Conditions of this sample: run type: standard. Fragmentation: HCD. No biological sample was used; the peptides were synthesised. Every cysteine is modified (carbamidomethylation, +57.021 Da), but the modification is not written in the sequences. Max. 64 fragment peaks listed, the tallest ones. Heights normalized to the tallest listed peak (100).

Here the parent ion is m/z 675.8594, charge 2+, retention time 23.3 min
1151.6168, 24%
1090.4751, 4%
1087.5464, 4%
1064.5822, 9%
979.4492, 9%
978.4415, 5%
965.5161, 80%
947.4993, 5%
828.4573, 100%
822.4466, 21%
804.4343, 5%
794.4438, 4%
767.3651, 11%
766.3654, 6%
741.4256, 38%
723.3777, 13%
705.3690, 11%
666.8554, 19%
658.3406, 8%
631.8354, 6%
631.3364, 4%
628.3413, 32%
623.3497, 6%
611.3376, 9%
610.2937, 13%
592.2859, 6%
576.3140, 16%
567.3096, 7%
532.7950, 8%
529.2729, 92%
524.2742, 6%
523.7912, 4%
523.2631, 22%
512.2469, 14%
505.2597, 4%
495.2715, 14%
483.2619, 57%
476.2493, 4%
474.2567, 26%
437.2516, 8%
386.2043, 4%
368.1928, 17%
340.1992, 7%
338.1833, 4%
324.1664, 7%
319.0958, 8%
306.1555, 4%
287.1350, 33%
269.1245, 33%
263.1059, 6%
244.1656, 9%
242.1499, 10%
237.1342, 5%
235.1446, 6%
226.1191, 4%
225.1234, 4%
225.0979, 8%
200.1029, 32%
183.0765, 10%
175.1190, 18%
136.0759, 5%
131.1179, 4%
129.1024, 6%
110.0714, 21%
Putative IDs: {"AQSVHSLVPQER": 0.99}
Modifications: none
Monoisotopic mass: 1349.7052 Da
Precursor error: -0.7 ppm
Bonds covered: 8 of 11
Neutral mass: 1349.704 Da
What each peak is:
1151.6168, 24% <y10>
1090.4751, 4% <none>
1087.5464, 4% <none>
1064.5822, 9% <y9>
979.4492, 9% <none>
978.4415, 5% <none>
965.5161, 80% <y8>
947.4993, 5% <y8-H2O>
828.4573, 100% <y7>
822.4466, 21% <b8>
804.4343, 5% <b8-H2O>
794.4438, 4% <none>
767.3651, 11% <none>
766.3654, 6% <none>
741.4256, 38% <y6>
723.3777, 13% <b7>
705.3690, 11% <b7-H2O>
666.8554, 19% <precursor-H2O^2>
658.3406, 8% <none>
631.8354, 6% <y11-H2O^2 13C>
631.3364, 4% <y11-H2O^2>
628.3413, 32% <y5>
623.3497, 6% <none>
611.3376, 9% <none>
610.2937, 13% <b6>
592.2859, 6% <b6-H2O>
576.3140, 16% <y10^2>
567.3096, 7% <y10-H2O^2>
532.7950, 8% <y9^2>
529.2729, 92% <y4>
524.2742, 6% <none>
523.7912, 4% <y9-H2O^2>
523.2631, 22% <b5>
512.2469, 14% <y4-NH3>
505.2597, 4% <none>
495.2715, 14% <none>
483.2619, 57% <y8^2>
476.2493, 4% <none>
474.2567, 26% <y8-H2O^2>
437.2516, 8% <internal VHSL>
386.2043, 4% <b4>
368.1928, 17% <b4-H2O>
340.1992, 7% <none>
338.1833, 4% <internal HSL>
324.1664, 7% <internal SVH>
319.0958, 8% <none>
306.1555, 4% <internal SVH-H2O>
287.1350, 33% <b3>
269.1245, 33% <b3-H2O>
263.1059, 6% <none>
244.1656, 9% <none>
242.1499, 10% <none>
237.1342, 5% <internal VH>
235.1446, 6% <none>
226.1191, 4% <internal PQ>
225.1234, 4% <none>
225.0979, 8% <internal HS>
200.1029, 32% <b2>
183.0765, 10% <b2-NH3>
175.1190, 18% <y1>
136.0759, 5% <none>
131.1179, 4% <none>
129.1024, 6% <none>
110.0714, 21% <imm. H>